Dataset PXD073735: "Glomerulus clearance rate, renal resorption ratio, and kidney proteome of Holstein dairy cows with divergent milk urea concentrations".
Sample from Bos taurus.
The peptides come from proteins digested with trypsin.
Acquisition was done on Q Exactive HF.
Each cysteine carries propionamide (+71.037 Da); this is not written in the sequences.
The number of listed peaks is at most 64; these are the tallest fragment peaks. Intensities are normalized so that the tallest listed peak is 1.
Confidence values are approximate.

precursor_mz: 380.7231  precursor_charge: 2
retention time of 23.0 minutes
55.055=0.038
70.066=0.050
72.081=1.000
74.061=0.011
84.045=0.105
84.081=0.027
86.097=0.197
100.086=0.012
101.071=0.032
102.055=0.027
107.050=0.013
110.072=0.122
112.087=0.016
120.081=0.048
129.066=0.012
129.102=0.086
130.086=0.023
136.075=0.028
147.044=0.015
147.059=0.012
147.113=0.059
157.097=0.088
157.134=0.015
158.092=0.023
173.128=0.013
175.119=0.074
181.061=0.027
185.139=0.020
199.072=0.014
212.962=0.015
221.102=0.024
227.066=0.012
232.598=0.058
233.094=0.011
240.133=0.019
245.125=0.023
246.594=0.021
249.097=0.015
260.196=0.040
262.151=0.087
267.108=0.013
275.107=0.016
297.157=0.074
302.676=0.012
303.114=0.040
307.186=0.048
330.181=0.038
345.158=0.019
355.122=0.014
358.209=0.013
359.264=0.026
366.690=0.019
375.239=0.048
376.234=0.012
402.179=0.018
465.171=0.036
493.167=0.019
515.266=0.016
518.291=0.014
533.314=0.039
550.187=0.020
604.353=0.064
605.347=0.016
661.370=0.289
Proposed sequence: VGACVLK
Conf.: secure, 99%
Competing matches: n/a
Molecular formula: C33H61N9O9S; Error: +0.5 ppm; Explained intensity: 60%; Backbone bonds with an ion: 6 of 6; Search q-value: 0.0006
Peak assignments:
55.055=0.038 ?
70.066=0.050 ?
72.081=1.000 V immonium
74.061=0.011 ?
84.045=0.105 ?
84.081=0.027 K-NH3 immonium
86.097=0.197 L/I immonium
100.086=0.012 ?
101.071=0.032 int(GA-CO)
102.055=0.027 ?
107.050=0.013 ?
110.072=0.122 ?
112.087=0.016 ?
120.081=0.048 ?
129.066=0.012 int(GA)
129.102=0.086 a2
130.086=0.023 y1-NH3
136.075=0.028 ?
147.044=0.015 ?
147.059=0.012 ?
147.113=0.059 y1
157.097=0.088 b2
157.134=0.015 ?
158.092=0.023 ?
173.128=0.013 ?
175.119=0.074 ?
181.061=0.027 ?
185.139=0.020 ?
199.072=0.014 ?
212.962=0.015 ?
221.102=0.024 ?
227.066=0.012 ?
232.598=0.058 ?
233.094=0.011 ?
240.133=0.019 ?
245.125=0.023 ?
246.594=0.021 ?
249.097=0.015 ?
260.196=0.040 y2
262.151=0.087 ?
267.108=0.013 ?
275.107=0.016 ?
297.157=0.074 ?
302.676=0.012 y5++
303.114=0.040 int(GAC)
307.186=0.048 ?
330.181=0.038 ?
345.158=0.019 int(ACV)
355.122=0.014 ?
358.209=0.013 ?
359.264=0.026 y3
366.690=0.019 ?
375.239=0.048 ?
376.234=0.012 ?
402.179=0.018 b4
465.171=0.036 ?
493.167=0.019 ?
515.266=0.016 ?
518.291=0.014 ?
533.314=0.039 y4
550.187=0.020 ?
604.353=0.064 y5
605.347=0.016 ?
661.370=0.289 y6